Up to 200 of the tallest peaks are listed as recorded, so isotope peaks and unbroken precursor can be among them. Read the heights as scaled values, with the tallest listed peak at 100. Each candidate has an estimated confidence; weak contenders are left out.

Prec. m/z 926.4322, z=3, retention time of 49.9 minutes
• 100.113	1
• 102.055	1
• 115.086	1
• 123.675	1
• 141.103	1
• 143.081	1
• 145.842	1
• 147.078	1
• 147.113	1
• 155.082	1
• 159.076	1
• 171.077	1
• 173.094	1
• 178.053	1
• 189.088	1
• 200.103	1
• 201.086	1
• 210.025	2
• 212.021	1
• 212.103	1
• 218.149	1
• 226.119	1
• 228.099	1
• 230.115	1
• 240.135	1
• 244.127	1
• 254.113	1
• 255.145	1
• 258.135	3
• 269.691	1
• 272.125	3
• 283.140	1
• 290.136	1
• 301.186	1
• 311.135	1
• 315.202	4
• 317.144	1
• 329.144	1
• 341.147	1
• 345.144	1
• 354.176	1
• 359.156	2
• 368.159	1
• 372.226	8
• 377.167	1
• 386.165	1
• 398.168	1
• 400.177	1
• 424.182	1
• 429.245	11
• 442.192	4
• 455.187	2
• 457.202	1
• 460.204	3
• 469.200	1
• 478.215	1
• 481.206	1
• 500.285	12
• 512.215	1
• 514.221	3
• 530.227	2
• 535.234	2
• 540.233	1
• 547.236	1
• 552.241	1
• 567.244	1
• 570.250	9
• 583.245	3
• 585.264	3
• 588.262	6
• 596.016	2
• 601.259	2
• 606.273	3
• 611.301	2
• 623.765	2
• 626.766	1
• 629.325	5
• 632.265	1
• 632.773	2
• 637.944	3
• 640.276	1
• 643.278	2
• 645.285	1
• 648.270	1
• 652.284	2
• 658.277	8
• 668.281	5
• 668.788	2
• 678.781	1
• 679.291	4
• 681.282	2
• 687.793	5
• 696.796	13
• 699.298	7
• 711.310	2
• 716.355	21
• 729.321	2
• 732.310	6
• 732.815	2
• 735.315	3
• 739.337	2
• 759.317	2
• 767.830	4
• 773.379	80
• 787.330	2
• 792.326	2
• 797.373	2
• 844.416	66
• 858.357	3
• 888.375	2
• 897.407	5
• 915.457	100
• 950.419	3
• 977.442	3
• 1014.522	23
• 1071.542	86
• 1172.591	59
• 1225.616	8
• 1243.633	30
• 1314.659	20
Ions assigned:
y1 +K	147.113
y2 +A	218.149
y3 +P	315.202
y4 +G	372.226
y5 +G	429.245
y6 +A	500.285
y7 +E	629.325
y8 +S	716.355
y9 +G	773.379
y10 +A	844.416
y11 +A	915.457
y12 +V	1014.522
y13 +G	1071.542
y14 +T	1172.591
y15 +A	1243.633
y16 +A	1314.659
b2 +ST	189.088
b3 +T	290.136
b4 +S	377.167
b5 +T	478.215
b6 +G	535.234
b7 +A	606.273
b8 +E	735.315
y15-H2O	1225.616
b2-H2O	171.077
b3-H2O	272.125
b4-H2O	359.156
b5-H2O	460.204
b7-H2O	588.262
AA-CO internal	115.086
AA internal	143.081
GP internal	155.082
TG internal	159.076
AT internal	173.094
AGA internal	200.103
AE internal	201.086
GGP internal	212.103
GPA internal	226.119
TGA internal	230.115
AGGP internal	283.140
STGA internal	317.144
GAEA internal	329.144
E immonium	102.055
Peptide: STTSTGAEGSAGGAEAGAAATGVAAGSEAGGPAK (confidence 99%)
PTMs: none | Formula: C110H181N35O49 | Theoretical neutral mass: 2776.2747 Da | Backbone bonds with an ion: 23 of 33 | Measured neutral mass: 2776.275 Da | Stretches of unproven order: S1-T2, G9-A18

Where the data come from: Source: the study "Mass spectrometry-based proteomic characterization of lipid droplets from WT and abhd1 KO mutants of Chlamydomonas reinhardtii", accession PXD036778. The sample was taken from Chlamydomonas reinhardtii. Lipid droplets were isolated from nitrogen-starved Chlamydomonas reinhardtii wild type and two abhd1 insertional knockout mutants. Label-free proteomics compares the LD protein composition between the mutants and wild type, with three replicates each. Proteolysis was carried out with trypsin. The spectra were recorded on Q Exactive HF.